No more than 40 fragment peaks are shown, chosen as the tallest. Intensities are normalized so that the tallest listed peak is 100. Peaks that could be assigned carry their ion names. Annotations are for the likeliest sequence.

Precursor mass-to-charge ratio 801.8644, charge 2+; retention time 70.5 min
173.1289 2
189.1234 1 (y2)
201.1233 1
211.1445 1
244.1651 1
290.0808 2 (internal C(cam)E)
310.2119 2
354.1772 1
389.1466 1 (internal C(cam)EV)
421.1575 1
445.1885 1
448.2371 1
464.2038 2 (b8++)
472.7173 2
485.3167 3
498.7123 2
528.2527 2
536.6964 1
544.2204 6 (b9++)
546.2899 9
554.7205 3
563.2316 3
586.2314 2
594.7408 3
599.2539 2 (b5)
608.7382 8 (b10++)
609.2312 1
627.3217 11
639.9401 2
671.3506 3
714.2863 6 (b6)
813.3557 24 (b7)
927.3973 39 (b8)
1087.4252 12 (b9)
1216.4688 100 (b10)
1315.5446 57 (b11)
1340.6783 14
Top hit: ANEFHDVNC(cam)EVVAV (confidence 99%)
Modifications: carbamidomethylation on C9
Elemental formula: C68H103N19O24S
Error: -0.1 ppm
Bond coverage: 8 of 13
Organism: Homo sapiens
Observed mass: 1601.714 Da
Termini: one end was not made by the enzyme
Order not shown by the fragments: A1-H5, A13-V14

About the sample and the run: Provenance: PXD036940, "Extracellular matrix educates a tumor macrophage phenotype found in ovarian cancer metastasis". The sample comes from Homo sapiens. Conditions of this sample: clinical group: ovarian cancer metastasis; extract: ECM enrichment, urea solubilization, trypsin digest. Proteolysis: trypsin. For these measurements the instrument was Q Exactive.